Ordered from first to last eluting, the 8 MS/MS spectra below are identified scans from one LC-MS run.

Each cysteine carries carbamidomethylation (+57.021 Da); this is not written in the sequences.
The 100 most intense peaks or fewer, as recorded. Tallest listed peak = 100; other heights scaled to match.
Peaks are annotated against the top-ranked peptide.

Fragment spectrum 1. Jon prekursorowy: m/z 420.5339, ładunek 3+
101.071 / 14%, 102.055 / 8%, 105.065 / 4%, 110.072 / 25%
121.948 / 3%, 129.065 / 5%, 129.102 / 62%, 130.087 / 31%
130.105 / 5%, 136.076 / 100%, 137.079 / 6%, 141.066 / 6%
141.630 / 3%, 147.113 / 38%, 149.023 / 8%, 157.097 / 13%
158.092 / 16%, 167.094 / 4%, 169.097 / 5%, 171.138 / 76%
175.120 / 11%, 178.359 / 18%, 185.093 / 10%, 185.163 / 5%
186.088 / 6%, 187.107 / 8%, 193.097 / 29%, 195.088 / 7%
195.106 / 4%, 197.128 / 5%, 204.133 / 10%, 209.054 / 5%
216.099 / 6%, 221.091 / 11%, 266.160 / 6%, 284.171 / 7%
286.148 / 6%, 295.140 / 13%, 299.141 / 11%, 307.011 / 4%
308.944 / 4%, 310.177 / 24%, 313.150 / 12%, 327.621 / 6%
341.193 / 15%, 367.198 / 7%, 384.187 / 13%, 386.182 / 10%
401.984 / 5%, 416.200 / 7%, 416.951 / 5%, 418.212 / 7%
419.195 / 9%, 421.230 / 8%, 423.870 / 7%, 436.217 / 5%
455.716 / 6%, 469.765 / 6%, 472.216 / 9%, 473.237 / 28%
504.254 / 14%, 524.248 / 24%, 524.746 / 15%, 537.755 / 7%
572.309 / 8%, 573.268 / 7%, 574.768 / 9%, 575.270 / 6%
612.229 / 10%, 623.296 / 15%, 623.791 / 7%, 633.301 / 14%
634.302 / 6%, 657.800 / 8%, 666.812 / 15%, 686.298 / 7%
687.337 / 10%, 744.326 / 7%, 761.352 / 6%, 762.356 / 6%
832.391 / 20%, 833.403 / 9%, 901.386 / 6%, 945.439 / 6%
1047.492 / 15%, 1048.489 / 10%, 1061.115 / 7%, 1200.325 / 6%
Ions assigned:
y1 +K	147.113
y2 +Y	310.177
y3 +Y	473.237
y4 +V	572.309
y5 +D	687.337
y9^2	537.755
b2 +NA	186.088
b6	573.268
y1-18	129.102
y1-17	130.087
a2	158.092
internal-AGS	216.099
imm(Y)	136.076
y1-18 isotope	130.105
imm(Y) isotope	137.079
Shortlist: {"NAGSDKDVYYK": 0.99}
Chemical formula: C55H82N14O20 | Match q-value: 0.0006

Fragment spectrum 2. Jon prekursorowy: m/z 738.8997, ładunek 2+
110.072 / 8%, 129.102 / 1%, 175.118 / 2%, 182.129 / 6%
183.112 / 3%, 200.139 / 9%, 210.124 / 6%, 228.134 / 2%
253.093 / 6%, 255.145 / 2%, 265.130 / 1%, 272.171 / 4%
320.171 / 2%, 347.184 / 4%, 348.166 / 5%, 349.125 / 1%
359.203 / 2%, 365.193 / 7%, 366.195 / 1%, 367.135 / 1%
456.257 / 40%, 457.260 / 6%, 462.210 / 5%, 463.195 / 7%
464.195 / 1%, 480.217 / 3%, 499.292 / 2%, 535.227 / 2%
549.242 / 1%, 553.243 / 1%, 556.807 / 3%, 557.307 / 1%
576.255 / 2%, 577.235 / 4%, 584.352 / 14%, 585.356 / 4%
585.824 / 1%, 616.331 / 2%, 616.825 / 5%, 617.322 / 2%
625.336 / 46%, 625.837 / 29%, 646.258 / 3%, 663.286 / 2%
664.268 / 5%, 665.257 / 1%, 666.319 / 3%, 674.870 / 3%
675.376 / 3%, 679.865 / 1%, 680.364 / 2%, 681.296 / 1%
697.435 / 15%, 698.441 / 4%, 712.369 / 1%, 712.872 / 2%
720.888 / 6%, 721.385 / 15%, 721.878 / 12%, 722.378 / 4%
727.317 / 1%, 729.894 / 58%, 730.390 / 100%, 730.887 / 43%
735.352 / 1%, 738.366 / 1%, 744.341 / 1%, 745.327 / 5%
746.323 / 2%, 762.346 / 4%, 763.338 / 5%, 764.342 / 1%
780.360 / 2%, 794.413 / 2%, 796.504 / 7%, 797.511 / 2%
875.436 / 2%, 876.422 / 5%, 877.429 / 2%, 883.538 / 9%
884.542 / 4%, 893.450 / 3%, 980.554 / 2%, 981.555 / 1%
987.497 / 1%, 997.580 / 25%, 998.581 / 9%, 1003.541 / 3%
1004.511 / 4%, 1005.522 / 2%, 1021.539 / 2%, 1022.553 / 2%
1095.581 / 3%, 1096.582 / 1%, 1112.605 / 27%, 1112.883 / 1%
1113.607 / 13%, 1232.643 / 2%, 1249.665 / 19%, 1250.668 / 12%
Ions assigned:
y1 +R	175.118
y2 +P	272.171
y3 +S	359.203
y4 +P	456.257
y5 +K	584.352
y6 +L	697.435
y7 +V	796.504
y8 +S	883.538
y9 +N	997.580
y9^2	499.292
y10 +D	1112.605
y10^2	556.807
y11 +H	1249.665
y11^2	625.336
y12^2 +V	674.870
b2 +QV	228.134
b3 +H	365.193
b4 +D	480.217
b6 +NS	681.296
b7 +V	780.360
b8 +L	893.450
b9 +K	1021.539
y2-17	255.145
y9-17	980.554
y10-17	1095.581
y11-17	1232.643
y11-18^2	616.331
y11-17^2	616.825
b2-18	210.124
b3-18	347.184
b3-17	348.166
b4-18	462.210
b4-17	463.195
b5-18	576.255
b5-17	577.235
b6-18	663.286
b6-17	664.268
b7-18	762.346
b7-17	763.338
b8-18	875.436
b8-17	876.422
b9-18	1003.541
b9-17	1004.511
a2	200.139
parent-18^2	729.894
parent-17^2	730.390
internal-HD	253.093
internal-HDN	367.135
imm(H)	110.072
b3 isotope	366.195
y4 isotope	457.260
b4-17 isotope	464.195
y10^2 isotope	557.307
y5 isotope	585.356
y11-17^2 isotope	617.322
y11^2 isotope	625.837
y12^2 isotope	675.376
y6 isotope	698.441
parent-17^2 isotope	730.887
b7-17 isotope	764.342
y7 isotope	797.511
b8-17 isotope	877.429
y8 isotope	884.542
y9-17 isotope	981.555
y9 isotope	998.581
b9-17 isotope	1005.522
y10-17 isotope	1096.582
y10 isotope	1113.607
y11 isotope	1250.668
Shortlist: {"QVHDNSVLKPSPR": 0.99}
Chemical formula: C63H105N21O20 | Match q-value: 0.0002

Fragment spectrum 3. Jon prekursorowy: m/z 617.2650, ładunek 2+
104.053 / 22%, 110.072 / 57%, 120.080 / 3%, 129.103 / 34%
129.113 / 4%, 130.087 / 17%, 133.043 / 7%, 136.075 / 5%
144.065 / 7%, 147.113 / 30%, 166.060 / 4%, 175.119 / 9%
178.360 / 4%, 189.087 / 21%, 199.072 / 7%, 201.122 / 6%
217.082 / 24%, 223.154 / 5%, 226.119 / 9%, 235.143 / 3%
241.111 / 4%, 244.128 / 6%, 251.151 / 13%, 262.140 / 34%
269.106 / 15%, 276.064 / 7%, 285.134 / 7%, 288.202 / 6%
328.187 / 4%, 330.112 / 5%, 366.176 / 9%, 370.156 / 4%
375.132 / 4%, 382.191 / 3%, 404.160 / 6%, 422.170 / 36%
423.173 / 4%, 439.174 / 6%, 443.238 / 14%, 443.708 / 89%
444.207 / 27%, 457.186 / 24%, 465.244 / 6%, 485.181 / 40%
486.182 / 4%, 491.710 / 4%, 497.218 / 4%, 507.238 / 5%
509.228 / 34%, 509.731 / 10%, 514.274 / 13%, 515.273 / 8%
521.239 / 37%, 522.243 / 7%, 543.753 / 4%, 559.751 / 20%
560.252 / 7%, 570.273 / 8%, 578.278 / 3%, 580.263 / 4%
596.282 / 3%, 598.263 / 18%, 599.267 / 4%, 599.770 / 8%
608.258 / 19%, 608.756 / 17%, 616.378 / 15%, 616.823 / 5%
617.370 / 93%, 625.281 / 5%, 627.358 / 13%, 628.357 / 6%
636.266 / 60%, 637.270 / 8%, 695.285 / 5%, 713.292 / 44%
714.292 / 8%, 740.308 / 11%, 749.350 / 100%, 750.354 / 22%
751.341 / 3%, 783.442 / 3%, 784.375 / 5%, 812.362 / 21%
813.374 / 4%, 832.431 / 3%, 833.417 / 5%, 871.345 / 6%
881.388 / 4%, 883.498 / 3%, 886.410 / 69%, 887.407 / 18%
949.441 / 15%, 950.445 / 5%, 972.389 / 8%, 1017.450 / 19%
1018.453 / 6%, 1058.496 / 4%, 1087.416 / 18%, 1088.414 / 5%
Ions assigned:
y1 +K	147.113
y2 +D	262.140
y3 +C	422.170
y4 +V	521.239
y5 +D	636.266
y6 +L	749.350
y7 +H	886.410
y7^2	443.708
y8 +M	1017.450
y8^2	509.228
y9^2 +T	559.751
b2 +DT	217.082
b4 +MH	485.181
b5 +L	598.263
b6 +D	713.292
b7 +V	812.362
b8 +C	972.389
b9 +D	1087.416
y1-18	129.103
y1-17	130.087
y2-18	244.128
y3-18	404.160
y6-18^2	366.176
b2-18	199.072
b3-18	330.112
b6-18	695.285
a2	189.087
a4	457.186
a5	570.273
parent-18^2	608.258
internal-HL-28	223.154
internal-MH-28	241.111
internal-HL	251.151
internal-MH	269.106
internal-CD	276.064
internal-LDV	328.187
internal-TMH	370.156
internal-DVC	375.132
internal-MHL	382.191
internal-HLDV	465.244
internal-MHLD	497.218
imm(M)	104.053
imm(H)	110.072
imm(C(cam))	133.043
y3 isotope	423.173
y7^2 isotope	444.207
b4 isotope	486.182
y8^2 isotope	509.731
y4 isotope	522.243
y9^2 isotope	560.252
b5 isotope	599.267
parent-18^2 isotope	608.756
y5 isotope	637.270
b6 isotope	714.292
y6 isotope	750.354
y7 isotope	887.407
y8 isotope	1018.453
b9 isotope	1088.414
Shortlist: {"DTMHLDVCDK": 0.99}
Chemical formula: C49H80N14O19S2 | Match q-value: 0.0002

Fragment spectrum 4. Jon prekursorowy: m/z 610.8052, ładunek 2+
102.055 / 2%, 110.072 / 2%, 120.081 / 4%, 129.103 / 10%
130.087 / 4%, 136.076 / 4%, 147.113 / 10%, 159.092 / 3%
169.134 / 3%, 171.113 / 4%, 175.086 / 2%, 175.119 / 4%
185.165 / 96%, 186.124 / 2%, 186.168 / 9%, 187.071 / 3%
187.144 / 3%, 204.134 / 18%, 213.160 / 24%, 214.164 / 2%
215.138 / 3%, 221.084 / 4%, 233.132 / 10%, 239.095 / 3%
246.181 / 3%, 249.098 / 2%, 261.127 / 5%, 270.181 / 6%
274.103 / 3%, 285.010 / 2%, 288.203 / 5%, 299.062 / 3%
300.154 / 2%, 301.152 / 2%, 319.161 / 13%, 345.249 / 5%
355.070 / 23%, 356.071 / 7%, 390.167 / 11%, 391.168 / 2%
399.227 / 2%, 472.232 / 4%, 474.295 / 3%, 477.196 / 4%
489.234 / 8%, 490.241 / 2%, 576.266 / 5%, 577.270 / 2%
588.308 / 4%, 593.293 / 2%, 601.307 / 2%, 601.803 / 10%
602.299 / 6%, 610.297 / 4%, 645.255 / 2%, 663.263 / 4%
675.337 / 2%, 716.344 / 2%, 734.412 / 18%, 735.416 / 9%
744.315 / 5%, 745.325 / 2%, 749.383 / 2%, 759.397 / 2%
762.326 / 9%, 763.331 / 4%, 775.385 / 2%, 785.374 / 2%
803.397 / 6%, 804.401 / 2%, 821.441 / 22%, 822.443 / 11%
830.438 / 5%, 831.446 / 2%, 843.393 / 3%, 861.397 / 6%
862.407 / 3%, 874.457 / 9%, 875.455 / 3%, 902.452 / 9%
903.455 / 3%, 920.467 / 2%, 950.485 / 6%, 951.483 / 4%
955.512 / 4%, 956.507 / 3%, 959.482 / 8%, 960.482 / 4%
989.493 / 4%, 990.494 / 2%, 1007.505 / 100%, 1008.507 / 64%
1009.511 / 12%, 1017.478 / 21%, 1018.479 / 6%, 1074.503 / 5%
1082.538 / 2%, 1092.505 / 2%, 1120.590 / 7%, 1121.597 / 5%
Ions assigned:
y1 +K	147.113
y2 +G	204.134
y3 +D	319.161
y7	749.383
b3 +WER	472.232
b7	902.452
b8 +D	1017.478
b9 +G	1074.503
y1-18	129.103
y1-17	130.087
y2-18	186.124
y3-18	301.152
b6-18	785.374
a7	874.457
parent-18^2	601.803
imm(E)	102.055
imm(F)	120.081
imm(W)	159.092
a7 isotope	875.455
b7 isotope	903.455
b8 isotope	1018.479
Shortlist: {"WERPFSVDGK": 0.99}
Chemical formula: C56H81N15O16 | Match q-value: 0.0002
Another precursor seems to contribute: VIGESPYEVVK [z=2] - b2 213.160, y2 246.181, b3 270.181, y3 345.249, b4 399.227, y4 474.295, y6 734.412, y7 821.441, y8 950.485, y9 1007.505, y10 1120.590

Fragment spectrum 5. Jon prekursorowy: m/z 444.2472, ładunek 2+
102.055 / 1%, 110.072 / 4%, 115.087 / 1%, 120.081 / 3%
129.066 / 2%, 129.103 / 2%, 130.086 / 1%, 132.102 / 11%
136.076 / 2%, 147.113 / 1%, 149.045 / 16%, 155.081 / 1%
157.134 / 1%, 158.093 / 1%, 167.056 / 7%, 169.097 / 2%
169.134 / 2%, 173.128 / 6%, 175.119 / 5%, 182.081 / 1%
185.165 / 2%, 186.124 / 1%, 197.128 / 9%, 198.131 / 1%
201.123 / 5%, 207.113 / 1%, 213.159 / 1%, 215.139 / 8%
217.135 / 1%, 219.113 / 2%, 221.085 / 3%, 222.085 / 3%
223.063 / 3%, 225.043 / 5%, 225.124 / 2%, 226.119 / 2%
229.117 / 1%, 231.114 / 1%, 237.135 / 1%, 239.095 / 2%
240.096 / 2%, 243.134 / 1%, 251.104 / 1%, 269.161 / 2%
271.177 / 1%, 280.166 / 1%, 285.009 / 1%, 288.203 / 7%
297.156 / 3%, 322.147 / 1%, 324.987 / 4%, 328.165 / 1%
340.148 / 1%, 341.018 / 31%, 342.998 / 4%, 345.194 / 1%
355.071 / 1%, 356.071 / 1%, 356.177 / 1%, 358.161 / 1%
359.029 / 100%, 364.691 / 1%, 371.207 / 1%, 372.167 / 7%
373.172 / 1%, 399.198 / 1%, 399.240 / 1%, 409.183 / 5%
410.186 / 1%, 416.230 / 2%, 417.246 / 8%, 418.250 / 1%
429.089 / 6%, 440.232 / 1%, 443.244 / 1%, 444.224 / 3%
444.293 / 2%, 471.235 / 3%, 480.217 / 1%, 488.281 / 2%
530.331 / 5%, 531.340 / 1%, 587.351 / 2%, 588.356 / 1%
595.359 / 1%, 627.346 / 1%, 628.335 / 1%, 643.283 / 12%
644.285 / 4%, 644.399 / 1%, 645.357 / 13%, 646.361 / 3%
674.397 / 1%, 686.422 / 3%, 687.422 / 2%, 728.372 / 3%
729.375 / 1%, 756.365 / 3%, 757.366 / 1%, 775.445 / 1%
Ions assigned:
y1 +R	175.119
y2 +L	288.203
y3 +E	417.246
y4 +L	530.331
y5 +D	645.357
b2 +EI	243.134
b3 +D	358.161
y1-17	158.093
y2-17	271.177
y5-18	627.346
y5-17	628.335
y6-17^2	371.207
b2-18	225.124
b3-18	340.148
a1	102.055
a2	215.139
y3 isotope	418.250
y5 isotope	646.361
Shortlist: {"EIDLELR": 0.99}
Chemical formula: C38H66N10O14 | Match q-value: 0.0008

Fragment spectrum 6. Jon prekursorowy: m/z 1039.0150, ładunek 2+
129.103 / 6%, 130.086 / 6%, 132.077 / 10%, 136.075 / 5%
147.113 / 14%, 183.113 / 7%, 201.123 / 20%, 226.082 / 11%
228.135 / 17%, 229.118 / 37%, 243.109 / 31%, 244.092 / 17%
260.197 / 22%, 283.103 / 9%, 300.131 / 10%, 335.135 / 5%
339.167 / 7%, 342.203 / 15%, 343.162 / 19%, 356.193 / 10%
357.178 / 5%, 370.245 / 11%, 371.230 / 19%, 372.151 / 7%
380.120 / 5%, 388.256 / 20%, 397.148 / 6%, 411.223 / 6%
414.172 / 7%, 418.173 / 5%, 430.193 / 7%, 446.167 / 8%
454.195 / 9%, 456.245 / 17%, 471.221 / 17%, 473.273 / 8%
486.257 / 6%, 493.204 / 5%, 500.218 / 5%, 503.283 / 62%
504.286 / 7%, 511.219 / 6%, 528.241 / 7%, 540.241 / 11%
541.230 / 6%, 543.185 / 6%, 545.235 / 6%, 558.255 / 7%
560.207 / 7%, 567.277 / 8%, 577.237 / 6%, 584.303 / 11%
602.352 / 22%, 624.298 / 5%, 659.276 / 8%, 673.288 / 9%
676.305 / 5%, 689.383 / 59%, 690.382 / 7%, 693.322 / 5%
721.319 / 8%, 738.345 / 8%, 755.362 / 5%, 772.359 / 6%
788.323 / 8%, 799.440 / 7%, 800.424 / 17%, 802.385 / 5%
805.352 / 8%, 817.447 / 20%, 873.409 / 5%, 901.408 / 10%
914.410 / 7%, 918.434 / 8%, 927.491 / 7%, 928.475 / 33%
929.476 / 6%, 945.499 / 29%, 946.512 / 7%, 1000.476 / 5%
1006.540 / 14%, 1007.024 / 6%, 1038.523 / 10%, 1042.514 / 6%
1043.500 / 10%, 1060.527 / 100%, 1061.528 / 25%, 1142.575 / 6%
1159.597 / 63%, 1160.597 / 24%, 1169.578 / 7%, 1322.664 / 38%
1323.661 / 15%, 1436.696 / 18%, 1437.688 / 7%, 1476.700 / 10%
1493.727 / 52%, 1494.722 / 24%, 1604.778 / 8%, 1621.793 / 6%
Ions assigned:
y1 +K	147.113
y2 +L	260.197
y3 +Q	388.256
y4 +D	503.283
y5 +V	602.352
y6 +S	689.383
y7 +Q	817.447
y8 +Q	945.499
y9 +D	1060.527
y10 +V	1159.597
y11 +Y	1322.664
y12 +N	1436.696
y13 +G	1493.727
y14 +Q	1621.793
b2 +ID	229.118
b3 +I	342.203
b4 +N	456.245
b5 +Q	584.303
b7 +GN	755.362
b8 +Y	918.434
y1-18	129.103
y1-17	130.086
y3-18	370.245
y3-17	371.230
y4-17	486.257
y8-18	927.491
y8-17	928.475
y9-18	1042.514
y9-17	1043.500
y10-17	1142.575
y13-17	1476.700
y14-18^2	802.385
b5-17	567.277
b6-17	624.298
b7-17	738.345
b8-17	901.408
b9-17	1000.476
a2	201.123
internal-IN	228.135
internal-NQ	243.109
internal-DQ	244.092
internal-NQG	300.131
internal-GNY	335.135
internal-DIN	343.162
internal-INQ	356.193
internal-DQL	357.178
internal-DQQ	372.151
internal-NQGN	414.172
internal-QSVD	430.193
internal-DINQ	471.221
imm(Y)	136.075
y4 isotope	504.286
y6 isotope	690.382
y8-17 isotope	929.476
y9 isotope	1061.528
y10 isotope	1160.597
y11 isotope	1323.661
y12 isotope	1437.688
y13 isotope	1494.722
Shortlist: {"IDINQGNYVDQQSVDQLK": 0.99}
Chemical formula: C88H141N25O33 | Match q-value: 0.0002

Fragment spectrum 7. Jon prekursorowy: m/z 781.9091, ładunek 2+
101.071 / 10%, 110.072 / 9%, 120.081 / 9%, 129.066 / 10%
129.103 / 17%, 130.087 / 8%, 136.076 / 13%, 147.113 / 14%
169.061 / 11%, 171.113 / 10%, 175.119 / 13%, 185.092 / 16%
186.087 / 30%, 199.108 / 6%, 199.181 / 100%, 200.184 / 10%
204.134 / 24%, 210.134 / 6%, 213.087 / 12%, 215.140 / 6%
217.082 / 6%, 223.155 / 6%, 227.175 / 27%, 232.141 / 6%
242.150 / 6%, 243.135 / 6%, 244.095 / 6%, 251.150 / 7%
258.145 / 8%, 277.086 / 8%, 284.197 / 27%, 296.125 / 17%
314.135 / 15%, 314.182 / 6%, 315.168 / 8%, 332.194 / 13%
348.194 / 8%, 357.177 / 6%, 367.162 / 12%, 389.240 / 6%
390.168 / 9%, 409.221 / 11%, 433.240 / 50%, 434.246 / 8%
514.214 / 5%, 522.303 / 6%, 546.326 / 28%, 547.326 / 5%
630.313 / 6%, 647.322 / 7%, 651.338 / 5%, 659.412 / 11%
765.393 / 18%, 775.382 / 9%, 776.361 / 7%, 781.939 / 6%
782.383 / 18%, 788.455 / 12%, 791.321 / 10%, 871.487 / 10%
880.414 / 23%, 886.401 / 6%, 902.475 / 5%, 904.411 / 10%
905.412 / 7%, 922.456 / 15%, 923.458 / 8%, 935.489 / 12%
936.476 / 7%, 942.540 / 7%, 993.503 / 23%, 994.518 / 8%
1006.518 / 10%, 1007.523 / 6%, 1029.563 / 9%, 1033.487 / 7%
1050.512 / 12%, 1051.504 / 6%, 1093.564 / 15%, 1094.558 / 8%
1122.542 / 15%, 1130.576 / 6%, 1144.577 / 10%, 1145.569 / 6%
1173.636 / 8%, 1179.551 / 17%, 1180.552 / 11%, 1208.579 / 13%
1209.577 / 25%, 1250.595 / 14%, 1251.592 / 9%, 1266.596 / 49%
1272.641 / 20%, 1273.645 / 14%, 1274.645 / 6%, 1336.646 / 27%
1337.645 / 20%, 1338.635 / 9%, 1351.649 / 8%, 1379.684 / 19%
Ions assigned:
y1 +K	147.113
y2 +G	204.134
y3 +Q	332.194
y4 +T	433.240
y5 +I	546.326
y6 +I	659.412
y7 +E	788.455
y8 +M(ox)	935.489
y9 +A	1006.518
y10 +S	1093.564
y11 +D	1208.579
y13 +GA	1336.646
b2 +LI	227.175
b3 +G	284.197
b9	904.411
b11 +II	1130.576
y1-18	129.103
y1-17	130.087
y3-18	314.182
y3-17	315.168
y8-64	871.487
y10-64	1029.563
y13-64	1272.641
b9-18	886.401
a2	199.181
internal-IGA	242.150
internal-GAD	244.095
internal-IGAD	357.177
internal-M(ox)EI	390.168
imm(Q)	101.071
a2 isotope	200.184
y4 isotope	434.246
y5 isotope	547.326
b9 isotope	905.412
y9 isotope	1007.523
y10 isotope	1094.558
y13-64 isotope	1273.645
y13-64 2nd isotope	1274.645
y13 isotope	1337.645
Shortlist: {"LIGADSAM(ox)EIITQGK": 0.99}
Chemical formula: C66H115N17O24S | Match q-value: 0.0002
Another precursor seems to contribute: GQLGSELDNEIAYR [z=2] - y1 175.119, b2 186.087, y3 409.221, y4 522.303, y6 765.393, y7 880.414, y8 993.503, y9 1122.542, y10 1209.577, y11 1266.596, y12 1379.684

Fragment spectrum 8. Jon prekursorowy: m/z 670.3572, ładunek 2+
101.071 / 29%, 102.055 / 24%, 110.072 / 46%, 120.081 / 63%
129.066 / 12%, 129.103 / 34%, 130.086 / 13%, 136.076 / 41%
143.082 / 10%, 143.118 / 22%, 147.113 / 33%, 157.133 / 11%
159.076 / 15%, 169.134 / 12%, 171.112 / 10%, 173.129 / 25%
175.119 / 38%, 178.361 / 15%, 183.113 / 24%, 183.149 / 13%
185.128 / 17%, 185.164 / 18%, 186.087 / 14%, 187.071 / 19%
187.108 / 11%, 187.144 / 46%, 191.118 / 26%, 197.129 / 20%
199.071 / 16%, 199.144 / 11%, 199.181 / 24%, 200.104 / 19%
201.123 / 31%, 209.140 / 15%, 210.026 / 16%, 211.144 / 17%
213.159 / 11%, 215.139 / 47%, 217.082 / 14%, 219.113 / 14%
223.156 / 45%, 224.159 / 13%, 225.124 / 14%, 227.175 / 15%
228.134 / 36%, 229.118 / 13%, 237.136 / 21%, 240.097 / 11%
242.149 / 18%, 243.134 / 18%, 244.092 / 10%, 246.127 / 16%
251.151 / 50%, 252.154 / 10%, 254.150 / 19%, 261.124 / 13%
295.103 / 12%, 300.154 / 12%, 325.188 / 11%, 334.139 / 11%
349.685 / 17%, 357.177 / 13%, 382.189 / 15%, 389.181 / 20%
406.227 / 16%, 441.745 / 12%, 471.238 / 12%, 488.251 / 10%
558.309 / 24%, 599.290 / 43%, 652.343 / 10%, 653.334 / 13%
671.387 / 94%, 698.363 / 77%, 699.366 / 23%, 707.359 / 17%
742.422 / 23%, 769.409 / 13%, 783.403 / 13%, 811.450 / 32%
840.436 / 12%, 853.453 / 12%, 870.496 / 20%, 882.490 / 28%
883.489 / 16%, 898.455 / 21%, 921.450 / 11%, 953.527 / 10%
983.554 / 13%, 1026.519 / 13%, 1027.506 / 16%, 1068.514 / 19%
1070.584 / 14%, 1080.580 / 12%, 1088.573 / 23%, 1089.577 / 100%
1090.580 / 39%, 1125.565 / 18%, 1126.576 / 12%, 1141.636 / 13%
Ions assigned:
y1 +K	147.113
y8	898.455
y9 +Q	1026.519
b2 +TI	215.139
y1-18	129.103
y1-17	130.086
b2-18	197.129
b10-18	1088.573
a2	187.144
imm(Q)	101.071
imm(E)	102.055
imm(Y)	136.076
Shortlist: {"TIVQTLSEYASK": 0.90}
Chemical formula: C59H98N14O21 | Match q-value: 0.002

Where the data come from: Sample: Vibrio cholerae O1 biovar El Tor str. N16961. Recorded for this sample: strain: N16961; material: membrane fraction; fraction: gel band 10. Digestion of the proteins employed trypsin. The measurements were made on Orbitrap Fusion Lumos.